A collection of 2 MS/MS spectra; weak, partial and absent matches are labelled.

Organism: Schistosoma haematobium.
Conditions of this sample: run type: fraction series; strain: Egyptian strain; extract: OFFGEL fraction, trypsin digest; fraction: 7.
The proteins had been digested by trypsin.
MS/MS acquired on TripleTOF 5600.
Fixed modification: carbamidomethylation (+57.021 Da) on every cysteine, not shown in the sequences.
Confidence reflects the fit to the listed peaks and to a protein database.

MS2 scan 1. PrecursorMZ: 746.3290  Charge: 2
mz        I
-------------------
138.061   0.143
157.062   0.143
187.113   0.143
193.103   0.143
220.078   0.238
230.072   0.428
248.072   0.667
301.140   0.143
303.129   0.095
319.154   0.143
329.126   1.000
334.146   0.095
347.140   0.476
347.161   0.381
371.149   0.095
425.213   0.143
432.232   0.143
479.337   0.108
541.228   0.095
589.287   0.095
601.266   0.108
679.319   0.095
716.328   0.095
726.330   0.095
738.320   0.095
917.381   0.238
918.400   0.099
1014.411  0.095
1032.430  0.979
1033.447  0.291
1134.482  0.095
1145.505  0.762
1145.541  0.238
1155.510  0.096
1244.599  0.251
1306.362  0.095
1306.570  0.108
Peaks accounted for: 425.213 [y3]; 716.328 [y5]; 1032.430 [y8]; 1145.505 [y9]; 1244.599 [y10]; 248.072 [b2]; 347.140 [b3]; 1014.411 [y8-H2O]; 329.126 [b3-H2O]; 220.078 [a2]
Best match: CSVIDSNQYSYR
Reliability: low, 45%
Other possibilities: CSVLDSNQYSYR (low, 45%)
I/L variants: identical fragment masses.

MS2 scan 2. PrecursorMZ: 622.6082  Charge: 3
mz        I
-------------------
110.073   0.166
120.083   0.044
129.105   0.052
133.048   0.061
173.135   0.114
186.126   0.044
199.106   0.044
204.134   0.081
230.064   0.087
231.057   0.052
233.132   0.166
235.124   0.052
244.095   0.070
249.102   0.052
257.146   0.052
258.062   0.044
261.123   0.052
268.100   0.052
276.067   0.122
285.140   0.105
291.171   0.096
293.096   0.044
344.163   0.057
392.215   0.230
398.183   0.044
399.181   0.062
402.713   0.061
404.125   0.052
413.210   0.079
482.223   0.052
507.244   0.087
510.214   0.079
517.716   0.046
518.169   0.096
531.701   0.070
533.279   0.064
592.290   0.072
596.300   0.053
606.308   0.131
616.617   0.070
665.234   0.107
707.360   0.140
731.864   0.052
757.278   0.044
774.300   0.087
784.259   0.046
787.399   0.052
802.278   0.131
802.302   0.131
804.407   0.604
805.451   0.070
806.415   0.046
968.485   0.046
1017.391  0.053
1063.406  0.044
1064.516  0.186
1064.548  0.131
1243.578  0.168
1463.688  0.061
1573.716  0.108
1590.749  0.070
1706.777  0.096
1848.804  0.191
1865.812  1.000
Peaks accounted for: 204.134 [y2]; 291.171 [y3]; 392.215 [y4]; 507.244 [y5]; 606.308 [y6]; 707.360 [y7]; 804.407 [y8]; 402.713 [y8++]; 1064.516 [y10]; 731.864 [y13++]; 1590.749 [y14]; 276.067 [b2]; 404.125 [b3]; 518.169 [b4]; 665.234 [b5]; 802.302 [b6]; 531.701 [b8++]; 186.126 [y2-H2O]; 592.290 [y11-H2O++]; 1573.716 [y14-NH3]; 774.300 [a6]; 616.617 [precursor-H2O+++]; 1865.812 [precursor]; 244.095 [int DQ]; 261.123 [int PY]; 398.183 [int HPY]; 399.181 [int NFH]; 110.073 [imm(H)]; 120.083 [imm(F)]
Best match: CDQNFHPYPTVDTSGK
Reliability: very high, 99%
Matched intensity: 62%